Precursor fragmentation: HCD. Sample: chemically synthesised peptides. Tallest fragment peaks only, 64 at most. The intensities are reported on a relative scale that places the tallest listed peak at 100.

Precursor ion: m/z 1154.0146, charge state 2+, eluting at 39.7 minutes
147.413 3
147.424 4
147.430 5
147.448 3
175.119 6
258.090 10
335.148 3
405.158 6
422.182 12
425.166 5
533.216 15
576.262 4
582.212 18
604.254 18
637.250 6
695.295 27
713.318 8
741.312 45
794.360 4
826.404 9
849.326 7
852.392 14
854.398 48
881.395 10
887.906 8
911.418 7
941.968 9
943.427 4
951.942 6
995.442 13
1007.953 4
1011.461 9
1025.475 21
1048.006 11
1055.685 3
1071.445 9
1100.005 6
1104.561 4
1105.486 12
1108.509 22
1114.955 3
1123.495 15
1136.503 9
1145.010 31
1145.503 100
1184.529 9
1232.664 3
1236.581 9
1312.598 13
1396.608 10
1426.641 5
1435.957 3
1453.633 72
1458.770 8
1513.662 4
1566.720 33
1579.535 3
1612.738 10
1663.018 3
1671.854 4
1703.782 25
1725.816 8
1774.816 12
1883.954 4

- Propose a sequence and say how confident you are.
  PC(cam)FQAHLGC(cam)LQNSVLC(cam)SC(cam)R
Match confidence: very strong

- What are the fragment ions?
  m/z 1145.503: parent-NH3++
m/z 1453.633: y12
m/z 854.398: b7
m/z 741.312: b6
m/z 1566.720: y13
m/z 1145.010: parent-H2O++
m/z 695.295: y5
m/z 1703.782: y14
m/z 1025.475: y17++
m/z 582.212: y4
m/z 604.254: b5
m/z 1123.495: y9
m/z 533.216: b4
m/z 852.392: y14++
m/z 995.442: y8
m/z 1312.598: b11
m/z 422.182: y3
m/z 1774.816: y15
m/z 1105.486: y18++
m/z 881.395: y7
m/z 1612.738: b14
m/z 258.090: b2
m/z 1396.608: y11
m/z 1236.581: y10
m/z 826.404: a7
m/z 1071.445: b9
m/z 1184.529: b10
m/z 713.318: a6
m/z 1725.816: b15
m/z 887.906: y15++
m/z 911.418: b8
m/z 405.158: b3
m/z 951.942: y16++
m/z 175.119: y1
m/z 1426.641: b12
m/z 576.262: a5
m/z 794.360: y6
m/z 943.427: b16++
m/z 1513.662: b13
m/z 335.148: y2

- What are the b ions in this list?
  b2, b3, b4, b5, b6, b7, b8, b9, b10, b11, b12, b13, b14, b15 and b16.